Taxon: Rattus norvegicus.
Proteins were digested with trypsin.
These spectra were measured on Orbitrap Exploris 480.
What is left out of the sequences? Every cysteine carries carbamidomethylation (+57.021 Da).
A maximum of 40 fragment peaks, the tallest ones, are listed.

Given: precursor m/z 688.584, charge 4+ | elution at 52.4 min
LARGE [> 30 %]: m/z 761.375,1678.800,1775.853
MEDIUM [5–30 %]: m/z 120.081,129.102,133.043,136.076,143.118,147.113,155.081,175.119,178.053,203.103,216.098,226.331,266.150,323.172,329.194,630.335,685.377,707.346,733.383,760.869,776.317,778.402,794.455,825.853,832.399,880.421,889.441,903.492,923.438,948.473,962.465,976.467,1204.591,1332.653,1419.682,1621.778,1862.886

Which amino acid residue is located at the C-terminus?
R = arginine.

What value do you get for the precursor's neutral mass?
Mass (neutral) 2750.307 Da, computed as (m/z − 1.00728) × 4.

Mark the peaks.
immonium F at 120.08 | b2-H2O at 155.08 | y1 at 175.12 | int. TT at 203.10 | int. QS at 216.10 | b3 at 329.19 | b6 at 630.34 | a7 at 733.38 | y13^2 at 760.87 | b7 at 761.38 | b8 at 889.44 | y17-NH3^2 at 923.44 | a9 at 948.47 | y8 at 962.47 | b9 at 976.47 | y10 at 1204.59 | y14 at 1621.78 | y15 at 1678.80 | y16 at 1775.85 | y17 at 1862.89

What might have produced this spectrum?
TARPFGMQSPGTTSQIEQSPMMGRR 99%